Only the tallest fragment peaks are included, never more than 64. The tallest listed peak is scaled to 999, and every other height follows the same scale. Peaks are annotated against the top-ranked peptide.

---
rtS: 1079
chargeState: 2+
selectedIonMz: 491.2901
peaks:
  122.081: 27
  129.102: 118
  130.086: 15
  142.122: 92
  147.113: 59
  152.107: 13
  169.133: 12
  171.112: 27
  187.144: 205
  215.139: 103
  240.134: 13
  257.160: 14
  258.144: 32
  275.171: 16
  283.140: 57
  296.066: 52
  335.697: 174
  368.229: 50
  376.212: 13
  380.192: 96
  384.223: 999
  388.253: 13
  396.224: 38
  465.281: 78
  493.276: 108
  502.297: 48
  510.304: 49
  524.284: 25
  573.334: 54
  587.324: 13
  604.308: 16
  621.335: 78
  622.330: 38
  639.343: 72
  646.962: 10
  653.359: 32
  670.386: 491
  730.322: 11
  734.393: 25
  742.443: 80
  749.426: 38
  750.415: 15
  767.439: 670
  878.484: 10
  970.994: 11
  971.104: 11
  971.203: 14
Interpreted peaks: y1 +K = 147.11, y2 +Q = 275.17, y3 +I = 388.25, y4 +N = 502.30, y5 +A = 573.33, y6 +P = 670.39, y6++ = 335.70, y7 +P = 767.44, y7++ = 384.22, b2 +IT = 215.14, y1-H2O = 129.10, y1-NH3 = 130.09, y2-H2O = 257.16, y2-NH3 = 258.14, y6-NH3 = 653.36, y7-NH3 = 750.42, a2 = 187.14, internal PAN = 283.14, internal PPAN = 380.19, internal PANI = 396.22, internal PPANI = 493.28, internal PANIQ = 524.28, internal PPANIQ = 621.34
Putative IDs:
- ITPPANIQK: 99%
Formula: C44H76N12O13
Monoisotopic mass: 980.5655 Da
Cleavages seen: 7 of 8
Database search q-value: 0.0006
Protein: Kinesin-like protein (SS50377_14652, V6LLA7)
Neutral mass: 980.566 Da

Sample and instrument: Organism of origin: Spironucleus salmonicida. Sample details: extract: native anti-HA co-immunoprecipitation eluate. Digestion: trypsin. Spectra were acquired on Orbitrap Fusion Lumos.